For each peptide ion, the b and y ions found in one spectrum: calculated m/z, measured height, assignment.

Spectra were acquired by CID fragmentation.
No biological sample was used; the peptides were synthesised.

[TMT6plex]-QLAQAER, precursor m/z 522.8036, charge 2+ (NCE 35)
Mz 175.1190 Int 39 [y1]
Mz 252.1323 Int 2 [y4^2+]
Mz 287.6508 Int 6 [y5^2+]
Mz 304.1616 Int 4 [y2]
Mz 358.2288 Int 54 [b1]
Mz 375.1987 Int 8 [y3]
Mz 471.3128 Int 38 [b2]
Mz 503.2572 Int 15 [y4]
Mz 542.3500 Int 42 [b3]
Mz 574.2944 Int 29 [y5]
Mz 670.4086 Int 62 [b4]
Mz 687.3784 Int 59 [y6]
Mz 741.4457 Int 47 [b5]
Mz 870.4882 Int 100 [b6]

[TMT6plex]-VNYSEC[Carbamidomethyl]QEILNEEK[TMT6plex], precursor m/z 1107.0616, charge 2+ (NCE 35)
Mz 329.2386 Int 15 [b1]
Mz 376.2757 Int 35 [y1]
Mz 443.2816 Int 23 [b2]
Mz 505.3183 Int 48 [y2]
Mz 606.3448 Int 41 [b3]
Mz 616.3402 Int 17 [y8^2+]
Mz 634.3609 Int 34 [y3]
Mz 693.3769 Int 27 [b4]
Mz 748.4039 Int 64 [y4]
Mz 760.8768 Int 2 [y10^2+]
Mz 804.3928 Int 9 [y11^2+]
Mz 822.4195 Int 65 [b5]
Mz 861.4879 Int 100 [y5]
Mz 974.5720 Int 69 [y6]
Mz 982.4501 Int 26 [b6]
Mz 1110.5087 Int 17 [b7]
Mz 1231.6731 Int 19 [y8]
Mz 1239.5513 Int 87 [b8]
Mz 1352.6354 Int 72 [b9]
Mz 1391.7039 Int 52 [y9]
Mz 1465.7195 Int 50 [b10]
Mz 1520.7463 Int 20 [y10]
Mz 1579.7623 Int 26 [b11]
Mz 1607.7784 Int 55 [y11]
Mz 1708.8049 Int 23 [b12]
Mz 1770.8418 Int 24 [y12]
Mz 1837.8475 Int 31 [b13]
Mz 1884.8846 Int 29 [y13]

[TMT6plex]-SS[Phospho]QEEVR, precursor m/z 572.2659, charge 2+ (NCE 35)
Mz 175.1190 Int 24 [y1]
Mz 266.6399 Int 3 [y4^2+]
Mz 274.1874 Int 61 [y2]
Mz 317.2022 Int 7 [b1]
Mz 403.2299 Int 20 [y3]
Mz 414.1684 Int 19 [y6^2+]
Mz 484.2006 Int 30 [b2]
Mz 532.2725 Int 100 [y4]
Mz 612.2592 Int 4 [b3]
Mz 660.3311 Int 23 [y5]
Mz 741.3018 Int 22 [b4]
Mz 827.3295 Int 2 [y6]
Mz 870.3444 Int 57 [b5]
Mz 969.4128 Int 17 [b6]

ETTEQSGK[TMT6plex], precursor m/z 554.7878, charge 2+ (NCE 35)
Mz 231.0975 Int 5 [b2]
Mz 324.6975 Int 6 [y4^2+]
Mz 332.1452 Int 2 [b3]
Mz 376.2757 Int 24 [y1]
Mz 389.2188 Int 5 [y5^2+]
Mz 433.2972 Int 99 [y2]
Mz 439.7427 Int 24 [y6^2+]
Mz 461.1878 Int 17 [b4]
Mz 490.2665 Int 8 [y7^2+]
Mz 520.3292 Int 100 [y3]
Mz 589.2464 Int 15 [b5]
Mz 648.3878 Int 46 [y4]
Mz 676.2784 Int 13 [b6]
Mz 733.2999 Int 5 [b7]
Mz 777.4304 Int 8 [y5]
Mz 878.4781 Int 4 [y6]